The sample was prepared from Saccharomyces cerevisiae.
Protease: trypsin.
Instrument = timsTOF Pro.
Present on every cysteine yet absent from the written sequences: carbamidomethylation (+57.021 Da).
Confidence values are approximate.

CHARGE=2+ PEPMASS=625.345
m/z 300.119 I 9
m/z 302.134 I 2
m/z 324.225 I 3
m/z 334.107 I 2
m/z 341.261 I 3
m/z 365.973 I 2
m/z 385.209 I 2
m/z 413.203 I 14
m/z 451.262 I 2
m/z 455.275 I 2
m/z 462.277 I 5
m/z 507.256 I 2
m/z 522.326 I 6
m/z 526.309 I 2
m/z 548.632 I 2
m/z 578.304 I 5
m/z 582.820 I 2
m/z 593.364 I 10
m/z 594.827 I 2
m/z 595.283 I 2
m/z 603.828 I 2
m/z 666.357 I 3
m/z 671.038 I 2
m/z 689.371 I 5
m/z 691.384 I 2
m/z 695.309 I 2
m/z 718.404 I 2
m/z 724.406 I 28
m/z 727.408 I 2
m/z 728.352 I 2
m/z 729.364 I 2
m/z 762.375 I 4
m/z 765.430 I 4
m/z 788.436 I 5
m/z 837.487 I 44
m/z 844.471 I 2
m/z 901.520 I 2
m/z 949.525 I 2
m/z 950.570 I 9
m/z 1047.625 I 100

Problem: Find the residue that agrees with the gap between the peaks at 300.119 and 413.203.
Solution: The separation is 113.084, consistent with leucine or isoleucine (L/I) at residue mass 113.084.

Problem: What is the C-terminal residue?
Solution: Lysine [K].

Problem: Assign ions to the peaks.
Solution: 300.119 b3; 324.225 internal-PIL; 385.209 a4; 413.203 b4; 522.326 y4; 593.364 y5; 689.371 internal-PILMAY; 724.406 y6; 837.487 y7; 950.570 y8; 1047.625 y9

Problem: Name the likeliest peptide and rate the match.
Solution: SDPILMAYVLK
Certainty: secure

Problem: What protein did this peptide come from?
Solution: Protein-toxin resistance protein KTD1 (KTD1, P39548), residues 201 to 211.

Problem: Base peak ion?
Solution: The signal at m/z 1047.625 is annotated y9: the last 9 residues (PILMAYVLK), charge 1+.